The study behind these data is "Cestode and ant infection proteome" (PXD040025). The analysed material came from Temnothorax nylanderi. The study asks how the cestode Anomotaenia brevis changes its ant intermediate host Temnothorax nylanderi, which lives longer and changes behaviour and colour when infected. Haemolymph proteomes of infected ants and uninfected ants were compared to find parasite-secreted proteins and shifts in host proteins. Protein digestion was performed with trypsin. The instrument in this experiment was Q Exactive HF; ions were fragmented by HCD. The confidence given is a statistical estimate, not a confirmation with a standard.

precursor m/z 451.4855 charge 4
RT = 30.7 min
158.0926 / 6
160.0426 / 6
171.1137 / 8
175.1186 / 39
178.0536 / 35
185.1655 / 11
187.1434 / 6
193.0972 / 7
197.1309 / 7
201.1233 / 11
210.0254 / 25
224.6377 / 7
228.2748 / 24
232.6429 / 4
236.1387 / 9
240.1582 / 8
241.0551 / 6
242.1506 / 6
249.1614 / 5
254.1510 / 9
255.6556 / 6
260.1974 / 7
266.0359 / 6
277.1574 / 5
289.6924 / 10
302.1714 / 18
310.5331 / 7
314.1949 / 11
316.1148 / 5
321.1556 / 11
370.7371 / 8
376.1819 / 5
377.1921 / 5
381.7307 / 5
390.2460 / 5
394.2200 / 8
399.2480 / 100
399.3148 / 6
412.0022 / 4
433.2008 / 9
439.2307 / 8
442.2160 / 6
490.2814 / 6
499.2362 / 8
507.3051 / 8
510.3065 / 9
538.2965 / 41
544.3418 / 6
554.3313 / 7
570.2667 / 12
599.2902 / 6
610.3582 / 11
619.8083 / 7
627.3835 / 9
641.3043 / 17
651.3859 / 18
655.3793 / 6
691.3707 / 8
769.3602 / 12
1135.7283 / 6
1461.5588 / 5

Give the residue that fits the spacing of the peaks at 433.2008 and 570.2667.
Observed difference: 137.0659. Matching residue: histidine (H). Residue mass: 137.0589.

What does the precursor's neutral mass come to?
The m/z less the proton mass (1.00728), all multiplied by 4, is 1801.913 Da.

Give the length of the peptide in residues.
Residues: 15.

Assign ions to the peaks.
y1 +R = 175.1186 | y3 +EE = 433.2008 | y4 +H = 570.2667 | y5 +A = 641.3043 | y5 2+ = 321.1556 | y6 +Q = 769.3602 | y8 2+ +DI = 499.2362 | y10 2+ +EA = 599.2902 | b3 +KHQ = 394.2200 | b4 +L = 507.3051 | b4 2+ = 254.1510 | y1-NH3 = 158.0926 | y6-H2O 2+ = 376.1819 | b3-NH3 = 377.1921 | b4-NH3 = 490.2814 | internal-EAD = 316.1148

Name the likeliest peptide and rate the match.
KHQLVEADIQAHEER, confident